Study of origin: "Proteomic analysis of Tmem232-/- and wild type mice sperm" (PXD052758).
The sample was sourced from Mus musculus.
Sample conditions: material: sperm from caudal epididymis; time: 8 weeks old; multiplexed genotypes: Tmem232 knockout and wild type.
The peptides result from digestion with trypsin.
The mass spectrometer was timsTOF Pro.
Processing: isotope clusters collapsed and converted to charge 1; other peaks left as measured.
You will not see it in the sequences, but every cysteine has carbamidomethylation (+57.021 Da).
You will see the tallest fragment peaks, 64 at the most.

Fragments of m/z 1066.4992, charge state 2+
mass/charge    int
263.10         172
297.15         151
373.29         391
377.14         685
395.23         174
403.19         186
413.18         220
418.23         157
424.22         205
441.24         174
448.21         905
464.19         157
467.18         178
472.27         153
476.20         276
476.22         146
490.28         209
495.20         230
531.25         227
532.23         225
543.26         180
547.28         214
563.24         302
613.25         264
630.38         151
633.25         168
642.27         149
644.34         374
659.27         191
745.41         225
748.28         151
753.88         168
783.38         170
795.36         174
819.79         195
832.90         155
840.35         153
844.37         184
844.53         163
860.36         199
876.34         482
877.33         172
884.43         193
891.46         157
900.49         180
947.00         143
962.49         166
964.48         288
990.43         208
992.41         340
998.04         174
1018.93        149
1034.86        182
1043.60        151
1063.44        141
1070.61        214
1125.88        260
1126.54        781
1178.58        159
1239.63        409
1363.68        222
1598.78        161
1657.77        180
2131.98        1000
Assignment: FDNVSSNEIYSMDQELLK
ID confidence: secure
Modified residues: none | Chemical formula: C92H142N22O34S | Calculated mass: 2130.9780 Da | Intensity explained: 31% | Bonds covered: 9 of 17 | Species: Mus musculus | Measured neutral mass: 2130.984 Da
Ion assignments: b2 (263.10) | y3 (373.29) | b3 (377.14) | b4 (476.22) | b5 (563.24) | y5 (630.38) | b6-NH3 (633.25) | y6 (745.41) | b8-NH3 (876.34) | y9 (1126.54) | y10 (1239.63) | parent (2131.98)